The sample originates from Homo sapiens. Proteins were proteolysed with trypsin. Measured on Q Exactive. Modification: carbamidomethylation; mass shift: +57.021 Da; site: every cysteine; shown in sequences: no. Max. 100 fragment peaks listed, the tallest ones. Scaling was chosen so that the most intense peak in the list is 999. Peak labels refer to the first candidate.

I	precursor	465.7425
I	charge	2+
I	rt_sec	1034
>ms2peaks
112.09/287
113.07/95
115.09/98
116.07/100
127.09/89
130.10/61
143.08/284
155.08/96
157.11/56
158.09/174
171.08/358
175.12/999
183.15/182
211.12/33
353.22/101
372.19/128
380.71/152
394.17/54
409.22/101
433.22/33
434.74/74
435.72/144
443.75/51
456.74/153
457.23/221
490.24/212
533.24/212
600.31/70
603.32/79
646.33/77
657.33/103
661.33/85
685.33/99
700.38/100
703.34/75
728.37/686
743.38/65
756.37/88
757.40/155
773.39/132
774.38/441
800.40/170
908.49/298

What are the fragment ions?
[(175.12, "y1"), (703.34, "y7"), (774.38, "y8"), (685.33, "b7"), (756.37, "b8"), (157.11, "y1-H2O"), (158.09, "y1-NH3"), (211.12, "b2-NH3"), (657.33, "a7"), (728.37, "a8"), (456.74, "p-H2O²⁺"), (457.23, "p-NH3²⁺"), (112.09, "imm. R-NH3")]

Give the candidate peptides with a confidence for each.
RAGSESPAR (confidence 0.99)